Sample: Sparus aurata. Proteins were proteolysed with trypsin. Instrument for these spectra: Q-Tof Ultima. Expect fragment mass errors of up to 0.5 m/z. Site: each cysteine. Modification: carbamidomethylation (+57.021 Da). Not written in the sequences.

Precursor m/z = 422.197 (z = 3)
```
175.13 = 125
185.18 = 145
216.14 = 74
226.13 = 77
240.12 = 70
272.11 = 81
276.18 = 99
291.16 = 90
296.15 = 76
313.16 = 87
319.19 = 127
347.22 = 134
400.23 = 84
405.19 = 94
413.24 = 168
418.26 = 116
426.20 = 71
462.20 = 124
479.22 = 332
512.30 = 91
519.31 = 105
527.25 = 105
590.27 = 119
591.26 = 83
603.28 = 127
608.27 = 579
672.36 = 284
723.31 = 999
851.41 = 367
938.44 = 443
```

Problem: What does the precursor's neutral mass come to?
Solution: Result 1263.569 Da; calc: (m/z − 1.00728) × 3.

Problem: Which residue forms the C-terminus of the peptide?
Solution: Arginine, written R.

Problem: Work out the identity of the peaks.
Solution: 175.13 y1, 319.19 y3, 479.22 y4, 240.12 y4^2, 608.27 y5, 723.31 y6, 851.41 y7, 426.20 y7^2, 938.44 y8, 272.11 b5^2, 462.20 y4-NH3, 590.27 y5-H2O, 185.18 a2

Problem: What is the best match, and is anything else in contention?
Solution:
1) LVNSKDECSGR | secure

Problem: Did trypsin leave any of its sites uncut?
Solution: The chain stayed uncut after K5, which makes 1.

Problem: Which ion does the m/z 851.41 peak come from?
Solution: Peak at m/z 851.41, assigned y7: the last 7 residues (KDECSGR), charge 1+.

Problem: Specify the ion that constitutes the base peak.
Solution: You are looking at y6 at m/z 723.31, which corresponds to the last 6 residues (DECSGR), charge 1+.